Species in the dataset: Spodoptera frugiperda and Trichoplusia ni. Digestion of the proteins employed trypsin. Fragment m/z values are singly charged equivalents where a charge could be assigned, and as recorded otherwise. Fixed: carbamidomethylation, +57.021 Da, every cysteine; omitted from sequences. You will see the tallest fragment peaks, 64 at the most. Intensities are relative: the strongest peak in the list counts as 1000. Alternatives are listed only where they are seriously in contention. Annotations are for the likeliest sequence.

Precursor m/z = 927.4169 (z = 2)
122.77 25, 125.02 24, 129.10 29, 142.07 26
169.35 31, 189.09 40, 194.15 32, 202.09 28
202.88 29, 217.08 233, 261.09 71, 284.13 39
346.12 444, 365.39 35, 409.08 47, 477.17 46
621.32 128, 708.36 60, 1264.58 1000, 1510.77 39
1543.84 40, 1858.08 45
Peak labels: 129.10 (y1-H2O), 189.09 (a2), 217.08 (b2), 261.09 (internal EM), 346.12 (b3), 477.17 (b4), 621.32 (y5), 708.36 (y6), 1264.58 (y11)
Proposed peptide: SEEMLPGESWSPDVYK [90%]
Modified residues: none | Theoretical neutral mass: 1852.8189 Da | Mass error: +0.2 ppm | Matched intensity: 82% | Backbone bonds with an ion: 6 of 15 | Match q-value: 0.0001 | Precursor neutral mass: 1852.819 Da | Stretches of unproven order: S1-E2, P6-W10, P12-K16